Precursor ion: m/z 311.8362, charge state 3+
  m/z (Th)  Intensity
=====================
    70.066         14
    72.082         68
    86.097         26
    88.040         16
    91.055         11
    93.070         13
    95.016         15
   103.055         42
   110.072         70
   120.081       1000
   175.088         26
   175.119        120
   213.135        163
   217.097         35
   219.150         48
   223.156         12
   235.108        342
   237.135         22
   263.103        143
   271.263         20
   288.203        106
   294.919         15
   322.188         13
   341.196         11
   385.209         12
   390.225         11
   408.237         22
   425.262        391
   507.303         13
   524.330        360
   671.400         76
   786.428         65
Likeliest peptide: FDFVHLR
Match probability: 0.50
Alternative assignments: FDFVHIR (0.50)
The sequence fits with Ile and with Leu.
Measured neutral mass: 932.487 Da
Annotation, taking the likeliest candidate: 72.082 (V immonium), 86.097 (L/I immonium), 88.040 (D immonium), 110.072 (H immonium), 120.081 (F immonium), 175.119 (y(1)), 213.135 (y(3)++), 235.108 (a(2)), 237.135 (int. VH), 263.103 (b(2)), 288.203 (y(2)), 408.237 (y(3)-NH3), 425.262 (y(3)), 507.303 (y(4)-NH3), 524.330 (y(4)), 671.400 (y(5)), 786.428 (y(6))

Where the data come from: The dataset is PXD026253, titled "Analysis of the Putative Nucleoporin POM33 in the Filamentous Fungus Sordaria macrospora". Species of origin: Sordaria macrospora. The study asks which proteins interact with the putative nucleoporin POM33 in Sordaria macrospora, and whether it anchors the STRIPAK complex. TagRFP-T pulldowns from a POM33-TagRFP-T complemented deletion strain were compared with a free TagRFP-T control strain, with three biological replicates in two independent experiments, followed by label-free quantification. Sample conditions: material: mycelium; medium: biomalt maize medium (BMM), liquid; time: 3 days growth; extract: anti-TagRFP-T pulldown, in-gel tryptic digest. Digestion enzyme: trypsin. Recorded on Q Exactive HF. Fragments with a clear isotope pattern were recalculated as singly charged ions.